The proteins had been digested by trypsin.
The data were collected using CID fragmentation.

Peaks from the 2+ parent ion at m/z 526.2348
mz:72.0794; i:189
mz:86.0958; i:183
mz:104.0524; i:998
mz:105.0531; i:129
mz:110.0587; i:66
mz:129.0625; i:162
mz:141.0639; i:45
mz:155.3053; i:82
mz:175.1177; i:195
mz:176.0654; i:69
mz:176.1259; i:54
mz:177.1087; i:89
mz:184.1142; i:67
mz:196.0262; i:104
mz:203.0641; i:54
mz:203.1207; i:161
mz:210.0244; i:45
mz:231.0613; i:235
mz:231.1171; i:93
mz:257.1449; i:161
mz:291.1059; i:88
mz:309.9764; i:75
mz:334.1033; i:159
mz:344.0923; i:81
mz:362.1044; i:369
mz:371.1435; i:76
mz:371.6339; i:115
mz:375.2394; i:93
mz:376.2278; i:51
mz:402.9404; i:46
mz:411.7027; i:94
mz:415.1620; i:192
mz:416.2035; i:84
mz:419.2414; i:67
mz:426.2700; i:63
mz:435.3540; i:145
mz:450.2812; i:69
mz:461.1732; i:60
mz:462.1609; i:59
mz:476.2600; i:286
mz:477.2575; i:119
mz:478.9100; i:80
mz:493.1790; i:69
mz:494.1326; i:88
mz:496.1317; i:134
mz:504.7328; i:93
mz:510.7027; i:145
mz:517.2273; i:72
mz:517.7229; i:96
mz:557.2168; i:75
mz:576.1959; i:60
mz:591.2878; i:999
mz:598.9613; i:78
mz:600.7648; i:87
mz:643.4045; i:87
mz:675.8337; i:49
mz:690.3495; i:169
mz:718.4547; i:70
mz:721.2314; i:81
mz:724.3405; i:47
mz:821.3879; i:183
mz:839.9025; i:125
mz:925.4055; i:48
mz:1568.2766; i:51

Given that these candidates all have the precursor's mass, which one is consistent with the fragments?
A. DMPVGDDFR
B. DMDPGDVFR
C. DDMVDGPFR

C, namely DDMVDGPFR. Match counts for b and y ions: 1 for A, 3 for B and 10 for C.

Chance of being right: 90%
Ion assignments:
imm V	72.08
imm M	104.05
y1	175.12
a2	203.06
internal MV-CO	203.12
b2	231.06
internal MV	231.12
a3	334.10
b3-H2O	344.09
b3	362.10
y3	419.24
b4	461.17
y4	476.26
precursor-H2O++	517.23
precursor-NH3++	517.72
b5	576.20
y5	591.29
y6	690.35
y7	821.39